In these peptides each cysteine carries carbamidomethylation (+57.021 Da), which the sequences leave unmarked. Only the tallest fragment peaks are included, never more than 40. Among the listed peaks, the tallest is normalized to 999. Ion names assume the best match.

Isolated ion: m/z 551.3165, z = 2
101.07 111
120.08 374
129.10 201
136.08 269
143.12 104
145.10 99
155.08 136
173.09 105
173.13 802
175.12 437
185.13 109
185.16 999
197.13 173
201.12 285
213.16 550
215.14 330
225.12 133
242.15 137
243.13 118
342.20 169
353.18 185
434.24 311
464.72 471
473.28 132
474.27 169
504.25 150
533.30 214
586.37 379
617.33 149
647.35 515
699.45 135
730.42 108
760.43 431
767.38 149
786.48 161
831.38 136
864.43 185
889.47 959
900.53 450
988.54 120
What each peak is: y1 at 175.12; y4 at 434.24; y5 at 533.30; y6 at 647.35; y7 at 760.43; y8 at 889.47; y9 at 988.54; b2 at 213.16; b3 at 342.20; a2 at 185.16; TA-CO internal at 145.10; TA-H2O internal at 155.08; TA internal at 173.09; VT-CO internal at 173.13; VT internal at 201.12; EL-CO internal at 215.14; EL-H2O internal at 225.12; EL internal at 243.13
Candidates:
1. LVELNVTASR 0.99
Modified residues: none
Monoisotopic mass: 1100.6190 Da
Precursor mass error: -0.5 ppm
Bond coverage: 7 of 9
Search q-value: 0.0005
Observed mass: 1100.618 Da

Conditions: Proteins were subjected to digestion with trypsin. MS/MS acquired on Q Exactive HF.